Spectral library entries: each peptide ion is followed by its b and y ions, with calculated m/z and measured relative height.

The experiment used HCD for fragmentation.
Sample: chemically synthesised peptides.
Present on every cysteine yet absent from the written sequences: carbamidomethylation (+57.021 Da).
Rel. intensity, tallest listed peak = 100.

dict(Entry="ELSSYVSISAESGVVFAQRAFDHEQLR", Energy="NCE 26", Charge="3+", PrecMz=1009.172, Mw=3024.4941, msms=[(175.119, 5.0, "y1"), (243.134, 12.5, "b2"), (330.166, 10.0, "b3"), (416.262, 5.0, "y3"), (417.198, 5.0, "b4"), (580.261, 12.5, "b5"), (679.330, 10.0, "b6"), (682.363, 45.0, "y5"), (759.384, 5.0, "y12 2+"), (766.362, 7.5, "b7"), (808.918, 2.5, "y13 2+"), (886.963, 7.5, "y15 2+"), (930.479, 17.5, "y16 2+"), (995.000, 17.5, "y17 2+"), (1030.519, 32.5, "y18 2+"), (1074.035, 95.0, "y19 2+"), (1130.577, 27.5, "y20 2+"), (1174.093, 100.0, "y21 2+"), (1223.627, 42.5, "y22 2+"), (1305.159, 12.5, "y23 2+"), (1348.675, 7.5, "y24 2+"), (1392.191, 10.0, "y25 2+")])

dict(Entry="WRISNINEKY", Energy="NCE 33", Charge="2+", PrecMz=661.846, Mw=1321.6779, msms=[(182.081, 21.0, "y1"), (310.176, 35.0, "y2"), (329.177, 2.0, "b5 2+"), (343.188, 11.0, "b2"), (439.219, 5.0, "y3"), (442.741, 2.0, "b7 2+"), (456.272, 3.0, "b3"), (507.262, 6.0, "b8 2+"), (543.304, 6.0, "b4"), (553.262, 7.0, "y4"), (571.309, 2.0, "b9 2+"), (657.347, 46.0, "b5"), (770.431, 44.0, "b6"), (884.474, 68.0, "b7"), (980.505, 3.0, "y8"), (1013.516, 100.0, "b8"), (1141.611, 7.0, "b9")])

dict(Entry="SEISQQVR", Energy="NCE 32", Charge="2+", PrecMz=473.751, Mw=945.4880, msms=[(175.119, 9.0, "y1"), (217.082, 53.0, "b2"), (274.187, 5.0, "y2"), (330.166, 3.0, "b3"), (402.246, 9.0, "y3"), (530.305, 19.0, "y4"), (617.337, 100.0, "y5"), (730.421, 65.0, "y6"), (859.463, 2.0, "y7")])

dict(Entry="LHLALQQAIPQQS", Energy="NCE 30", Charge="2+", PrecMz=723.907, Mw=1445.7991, msms=[(234.108, 21.0, "y2"), (251.150, 7.0, "b2"), (362.167, 5.0, "y3"), (364.234, 8.0, "b3"), (402.740, 3.0, "b7 2+"), (435.271, 12.0, "b4"), (438.259, 3.0, "b8 2+"), (459.220, 100.0, "y4"), (548.355, 12.0, "b5"), (572.304, 3.0, "y5"), (676.414, 11.0, "b6"), (804.473, 12.0, "b7"), (875.510, 47.0, "b8"), (988.594, 55.0, "b9"), (1213.705, 2.0, "b11")])

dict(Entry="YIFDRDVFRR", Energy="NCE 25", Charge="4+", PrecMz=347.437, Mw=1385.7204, msms=[(175.119, 6.0, "y1"), (283.500, 9.0, "y6 3+"), (289.182, 30.0, "y4 2+"), (321.842, 7.0, "y7 3+"), (346.696, 2.0, "y5 2+"), (370.865, 100.0, "y8 3+"), (408.560, 95.0, "y9 3+"), (424.746, 1.0, "y6 2+"), (482.260, 2.0, "y7 2+"), (555.794, 6.0, "y8 2+")])

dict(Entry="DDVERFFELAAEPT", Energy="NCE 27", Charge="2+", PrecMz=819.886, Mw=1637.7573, msms=[(120.066, 4.0, "y1"), (217.118, 100.0, "y2"), (346.161, 3.0, "y3"), (519.730, 4.0, "b8 2+"), (576.272, 11.0, "b9 2+"), (611.791, 10.0, "b10 2+"), (647.309, 3.0, "b11 2+"), (909.410, 3.0, "b7"), (1038.453, 11.0, "b8"), (1151.537, 10.0, "b9"), (1222.574, 10.0, "b10"), (1293.611, 13.0, "b11"), (1422.654, 57.0, "b12")])